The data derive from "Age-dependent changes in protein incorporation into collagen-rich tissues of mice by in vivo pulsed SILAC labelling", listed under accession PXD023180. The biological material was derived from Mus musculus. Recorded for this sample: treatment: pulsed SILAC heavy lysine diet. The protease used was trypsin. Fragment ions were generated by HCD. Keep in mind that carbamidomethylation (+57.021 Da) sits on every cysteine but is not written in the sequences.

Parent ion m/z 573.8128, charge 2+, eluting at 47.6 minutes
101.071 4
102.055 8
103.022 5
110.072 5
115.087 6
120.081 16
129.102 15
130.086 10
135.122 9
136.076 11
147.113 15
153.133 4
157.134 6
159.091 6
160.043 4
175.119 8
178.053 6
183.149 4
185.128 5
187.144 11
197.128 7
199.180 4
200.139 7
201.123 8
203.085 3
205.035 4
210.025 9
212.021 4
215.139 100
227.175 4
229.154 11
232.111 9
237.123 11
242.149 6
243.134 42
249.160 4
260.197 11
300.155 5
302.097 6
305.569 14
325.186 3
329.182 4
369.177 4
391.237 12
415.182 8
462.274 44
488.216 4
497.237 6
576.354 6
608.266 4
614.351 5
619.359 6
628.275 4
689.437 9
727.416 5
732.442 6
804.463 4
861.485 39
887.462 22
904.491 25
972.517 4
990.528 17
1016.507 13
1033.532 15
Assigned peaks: y1 147.11, y2 260.20, y3 391.24, y4 462.27, y5 619.36, y6 732.44, y8 904.49, y9 1033.53, b2 243.13, b3 300.16, b4 415.18, y1-H2O 129.10, y1-NH3 130.09, y8-NH3 887.46, y9-NH3 1016.51, a2 215.14, int AM 203.09, int EGD 302.10, imm(E) 102.06
Putative peptide: IEGDLR[+0.9840]AMLK
Probability: 90%
Modified residues: citrullination on R6
Theoretical neutral mass: 1145.6114 Da
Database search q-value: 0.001
Source protein: Titin (Ttn, A2ASS6)
Location: 9441-9450
Measured neutral mass: 1145.611 Da
Order not shown by the fragments: none